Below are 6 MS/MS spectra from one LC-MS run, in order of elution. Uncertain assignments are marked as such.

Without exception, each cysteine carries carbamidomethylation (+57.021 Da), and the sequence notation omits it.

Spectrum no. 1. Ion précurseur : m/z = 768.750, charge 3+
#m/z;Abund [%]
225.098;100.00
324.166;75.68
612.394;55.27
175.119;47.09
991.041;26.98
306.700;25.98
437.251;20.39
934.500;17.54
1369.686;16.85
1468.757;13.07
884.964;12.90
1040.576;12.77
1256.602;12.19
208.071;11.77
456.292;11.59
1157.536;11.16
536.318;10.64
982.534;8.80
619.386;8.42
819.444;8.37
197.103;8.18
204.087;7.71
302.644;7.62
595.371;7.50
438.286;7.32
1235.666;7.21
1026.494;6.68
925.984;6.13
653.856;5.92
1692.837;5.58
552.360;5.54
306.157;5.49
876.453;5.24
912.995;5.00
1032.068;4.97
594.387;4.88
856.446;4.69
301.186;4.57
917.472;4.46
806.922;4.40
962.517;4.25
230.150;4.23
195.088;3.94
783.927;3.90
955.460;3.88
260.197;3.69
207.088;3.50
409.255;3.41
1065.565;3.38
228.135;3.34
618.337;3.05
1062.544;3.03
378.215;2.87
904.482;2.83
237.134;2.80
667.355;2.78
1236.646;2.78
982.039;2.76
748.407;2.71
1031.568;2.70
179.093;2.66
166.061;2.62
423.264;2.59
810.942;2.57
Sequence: SHVIVMAATNRPNSVDPALRR, probability 0.90
Calculated monoisotopic mass: 2303.2281 Da
Bonds covered: 9 of 20
Ions assigned:
b2: 225.10
b3: 324.17
y5: 612.39
y1: 175.12
y18^2: 991.04
y5^2: 306.70
b4: 437.25
y17^2: 934.50
y16^2: 884.96
y19^2: 1040.58
b5: 536.32
y18-NH3^2: 982.53
y15^2: 819.44
a2: 197.10
y5-NH3: 595.37
y17-NH3^2: 925.98
b16: 1692.84
b3-H2O: 306.16
y16-NH3^2: 876.45
y19-NH3^2: 1032.07
y14^2: 783.93
b2-H2O: 207.09
a4: 409.26
b20^2: 1065.57
internal HV: 237.13
b6: 667.36
y18-H2O^2: 982.04
y13^2: 748.41
y19-H2O^2: 1031.57

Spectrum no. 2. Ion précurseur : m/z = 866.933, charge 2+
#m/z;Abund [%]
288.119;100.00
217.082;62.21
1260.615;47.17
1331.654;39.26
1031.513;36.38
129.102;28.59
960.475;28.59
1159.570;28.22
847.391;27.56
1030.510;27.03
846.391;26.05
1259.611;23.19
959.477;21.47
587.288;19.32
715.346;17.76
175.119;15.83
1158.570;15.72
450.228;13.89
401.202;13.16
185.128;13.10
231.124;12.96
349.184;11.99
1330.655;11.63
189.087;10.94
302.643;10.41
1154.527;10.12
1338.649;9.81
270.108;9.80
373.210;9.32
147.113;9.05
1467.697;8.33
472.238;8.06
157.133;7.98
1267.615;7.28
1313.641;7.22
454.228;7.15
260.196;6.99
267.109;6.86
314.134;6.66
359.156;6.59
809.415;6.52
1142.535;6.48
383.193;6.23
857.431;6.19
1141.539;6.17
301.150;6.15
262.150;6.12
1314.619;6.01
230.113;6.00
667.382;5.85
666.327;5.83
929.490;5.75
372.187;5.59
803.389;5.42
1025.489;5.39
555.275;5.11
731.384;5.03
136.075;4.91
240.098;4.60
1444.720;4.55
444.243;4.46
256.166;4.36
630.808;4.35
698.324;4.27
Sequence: KHEAIETDISAYAER, probability 0.90
Calculated monoisotopic mass: 1731.8428 Da
Bonds covered: 8 of 14
Ions assigned:
b13^2: 715.35
y1: 175.12
y10: 1154.53
y12: 1338.65
y13: 1467.70
y11: 1267.62
b7: 809.42
y9: 1025.49
imm Y: 136.08

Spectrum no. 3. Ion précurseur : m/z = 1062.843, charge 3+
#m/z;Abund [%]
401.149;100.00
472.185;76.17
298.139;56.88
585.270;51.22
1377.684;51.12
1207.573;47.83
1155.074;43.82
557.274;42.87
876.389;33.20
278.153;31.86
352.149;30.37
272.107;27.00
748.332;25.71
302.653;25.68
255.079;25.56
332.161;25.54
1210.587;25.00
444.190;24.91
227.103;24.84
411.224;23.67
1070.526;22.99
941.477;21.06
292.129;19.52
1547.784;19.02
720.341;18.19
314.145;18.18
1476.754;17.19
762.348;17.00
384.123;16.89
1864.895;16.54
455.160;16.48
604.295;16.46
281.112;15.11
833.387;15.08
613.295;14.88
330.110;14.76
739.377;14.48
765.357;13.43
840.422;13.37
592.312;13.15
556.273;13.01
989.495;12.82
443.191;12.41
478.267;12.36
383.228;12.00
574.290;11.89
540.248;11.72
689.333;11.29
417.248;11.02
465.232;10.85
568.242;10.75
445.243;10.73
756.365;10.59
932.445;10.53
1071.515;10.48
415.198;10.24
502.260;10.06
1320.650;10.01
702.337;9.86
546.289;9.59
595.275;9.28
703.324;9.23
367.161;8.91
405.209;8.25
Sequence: CP[Oxidation]EALYQPSFLGMEAVGIHETTFNSIMK, probability 0.70 / CPEALYQPSFLGM[Oxidation]EAVGIHETTFNSIMK, probability 0.15
Ions assigned (best match):
y12: 1377.68
y10: 1207.57
y21^2: 1155.07
y2: 278.15
internal PSF: 332.16
y22-NH3^2: 1210.59
y9: 1070.53
y8: 941.48
y14: 1547.78
y13: 1476.75
y17: 1864.90
y10^2: 604.30
y6: 739.38
y7: 840.42
y5: 592.31
y18^2: 989.50
y4: 478.27
y5-H2O: 574.29
y12^2: 689.33
internal PSFL: 445.24
y11: 1320.65

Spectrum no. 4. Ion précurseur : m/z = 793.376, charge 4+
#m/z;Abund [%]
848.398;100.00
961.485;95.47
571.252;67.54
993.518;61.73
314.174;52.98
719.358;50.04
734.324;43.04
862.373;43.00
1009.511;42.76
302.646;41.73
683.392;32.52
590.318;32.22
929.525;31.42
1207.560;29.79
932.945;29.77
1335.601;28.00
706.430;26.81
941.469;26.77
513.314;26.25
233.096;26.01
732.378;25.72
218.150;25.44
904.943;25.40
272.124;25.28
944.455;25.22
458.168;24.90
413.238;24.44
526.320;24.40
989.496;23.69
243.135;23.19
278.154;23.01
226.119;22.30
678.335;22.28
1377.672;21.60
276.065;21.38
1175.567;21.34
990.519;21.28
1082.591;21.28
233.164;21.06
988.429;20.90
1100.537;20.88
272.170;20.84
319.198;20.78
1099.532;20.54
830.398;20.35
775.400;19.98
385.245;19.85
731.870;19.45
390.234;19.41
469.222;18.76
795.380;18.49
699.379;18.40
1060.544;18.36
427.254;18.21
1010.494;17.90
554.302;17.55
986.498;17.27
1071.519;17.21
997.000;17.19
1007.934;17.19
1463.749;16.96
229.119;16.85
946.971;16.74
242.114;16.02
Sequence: CPEALYQPSFLGMEAVGIHETTFNSIMK, probability 0.90
Calculated monoisotopic mass: 3169.4923 Da
Bonds covered: 10 of 27
Ions assigned:
b5: 571.25
b6: 734.32
b7: 862.37
y10: 1207.56
y17^2: 932.95
y8: 941.47
b4: 458.17
y18^2: 989.50
y2: 278.15
y12: 1377.67
y15-NH3^2: 830.40

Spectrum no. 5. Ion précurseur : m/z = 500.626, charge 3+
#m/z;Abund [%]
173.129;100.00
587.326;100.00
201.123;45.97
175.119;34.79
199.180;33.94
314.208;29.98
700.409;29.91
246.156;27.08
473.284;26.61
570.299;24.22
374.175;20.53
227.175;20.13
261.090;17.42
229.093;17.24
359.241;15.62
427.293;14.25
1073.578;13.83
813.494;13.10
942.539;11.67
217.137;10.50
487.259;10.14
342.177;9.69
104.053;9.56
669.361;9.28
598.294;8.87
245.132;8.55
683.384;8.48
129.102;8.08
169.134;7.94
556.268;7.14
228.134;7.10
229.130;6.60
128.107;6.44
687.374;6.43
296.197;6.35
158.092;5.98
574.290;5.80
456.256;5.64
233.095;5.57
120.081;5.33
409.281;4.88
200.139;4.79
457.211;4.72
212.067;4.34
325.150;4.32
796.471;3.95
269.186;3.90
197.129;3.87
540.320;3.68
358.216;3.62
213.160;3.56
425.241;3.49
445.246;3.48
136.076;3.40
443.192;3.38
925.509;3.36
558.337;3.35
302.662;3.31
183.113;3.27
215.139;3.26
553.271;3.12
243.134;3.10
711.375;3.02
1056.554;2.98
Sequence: TVIIMELINNIAR, probability 0.99
Calculated monoisotopic mass: 1498.8541 Da
Bonds covered: 11 of 12
Ions assigned:
a2: 173.13
y5: 587.33
b2: 201.12
y1: 175.12
internal II-CO: 199.18
b3: 314.21
y6: 700.41
y2: 246.16
y4: 473.28
y5-NH3: 570.30
internal IME: 374.18
internal II: 227.18
internal ME: 261.09
internal NN: 229.09
y3: 359.24
b4: 427.29
y9: 1073.58
y7: 813.49
y8: 942.54
internal IM-CO: 217.14
internal IIME: 487.26
internal INN: 342.18
imm M: 104.05
b6-H2O: 669.36
internal IM: 245.13
y6-NH3: 683.38
internal IN: 228.13
y2-NH3: 229.13
b6: 687.37
b3-H2O: 296.20
y1-NH3: 158.09
y4-NH3: 456.26
internal ME-CO: 233.10
b4-H2O: 409.28
internal IN-CO: 200.14
y7-NH3: 796.47
b5-H2O: 540.32
internal IIM: 358.22
internal VI: 213.16
y8-NH3: 925.51
b5: 558.34
b2-H2O: 183.11
internal EL-CO: 215.14
internal EL: 243.13
y9-NH3: 1056.55

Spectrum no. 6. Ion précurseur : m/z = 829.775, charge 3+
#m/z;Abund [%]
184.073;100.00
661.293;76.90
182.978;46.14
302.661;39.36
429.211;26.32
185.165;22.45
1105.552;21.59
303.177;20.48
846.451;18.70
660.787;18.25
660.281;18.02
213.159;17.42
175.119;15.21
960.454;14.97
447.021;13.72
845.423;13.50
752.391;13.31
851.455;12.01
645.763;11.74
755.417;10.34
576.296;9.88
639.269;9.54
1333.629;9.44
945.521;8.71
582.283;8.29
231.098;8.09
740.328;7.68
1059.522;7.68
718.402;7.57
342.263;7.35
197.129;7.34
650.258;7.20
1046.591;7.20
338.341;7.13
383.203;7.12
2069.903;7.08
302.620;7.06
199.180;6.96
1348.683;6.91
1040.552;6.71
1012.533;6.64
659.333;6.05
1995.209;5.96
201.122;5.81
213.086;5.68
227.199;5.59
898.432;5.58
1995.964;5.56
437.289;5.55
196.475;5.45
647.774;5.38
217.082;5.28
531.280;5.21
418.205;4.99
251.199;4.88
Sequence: VTDGALVVVDAVSGVCVQTETVLR, probability 0.90
Calculated monoisotopic mass: 2486.3050 Da
Bonds covered: 9 of 23
Ions assigned:
y9: 1105.55
y7: 846.45
y1: 175.12
b8: 755.42
y8: 945.52
y6: 718.40
y12: 1348.68
b11: 1040.55
b2: 201.12

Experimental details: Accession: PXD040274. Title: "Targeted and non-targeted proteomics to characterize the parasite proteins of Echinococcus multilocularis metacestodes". The biological material was derived from Echinococcus multilocularis. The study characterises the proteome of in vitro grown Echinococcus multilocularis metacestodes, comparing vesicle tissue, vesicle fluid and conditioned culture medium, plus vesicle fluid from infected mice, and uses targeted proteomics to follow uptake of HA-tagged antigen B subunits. Sample conditions: material: metacestode vesicle tissue; method: nanoLC C18, Q Exactive, data-dependent label-free. Enzyme: trypsin. Fragmented by HCD.